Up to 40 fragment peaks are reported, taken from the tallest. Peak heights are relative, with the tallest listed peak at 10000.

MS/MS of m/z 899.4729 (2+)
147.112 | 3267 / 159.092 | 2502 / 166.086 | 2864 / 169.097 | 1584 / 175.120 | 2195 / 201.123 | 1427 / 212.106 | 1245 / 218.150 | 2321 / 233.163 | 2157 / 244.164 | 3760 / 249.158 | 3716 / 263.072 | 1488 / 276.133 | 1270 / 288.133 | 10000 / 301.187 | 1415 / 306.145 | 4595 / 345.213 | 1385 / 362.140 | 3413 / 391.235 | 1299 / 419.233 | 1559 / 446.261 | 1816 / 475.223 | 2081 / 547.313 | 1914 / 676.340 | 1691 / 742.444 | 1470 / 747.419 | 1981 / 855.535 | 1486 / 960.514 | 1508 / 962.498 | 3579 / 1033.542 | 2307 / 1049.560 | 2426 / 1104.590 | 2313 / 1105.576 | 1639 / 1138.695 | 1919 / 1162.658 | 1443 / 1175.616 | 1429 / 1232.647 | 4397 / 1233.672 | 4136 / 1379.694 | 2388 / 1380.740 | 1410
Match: GTFLFGAAASQSLTDIAK
ID confidence: near certain, 99%
Modified residues: none
Elemental formula: C81H128N20O26
Error: +0.2 ppm
Intensity explained: 51%
Bond coverage: 12 of 17
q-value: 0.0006
Protein: Phospholipid phosphatase 1 (PLPP1, O14494)
Cleavage: one end was not made by the enzyme
Ions assigned:
147.112  y1
201.123  y2-NH3
218.150  y2
276.133  internal FGA
288.133  b3-H2O
306.145  b3
391.235  a4
419.233  b4
446.261  y4
547.313  y5
676.340  b7-H2O
747.419  y7
962.498  y9
1033.542  y10
1104.590  y11
1175.616  y12
1232.647  y13
1379.694  y14

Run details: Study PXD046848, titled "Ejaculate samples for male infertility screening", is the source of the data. The biological source of the sample is Homo sapiens. Protein digestion was performed with trypsin. The mass spectrometer was Q Exactive HF.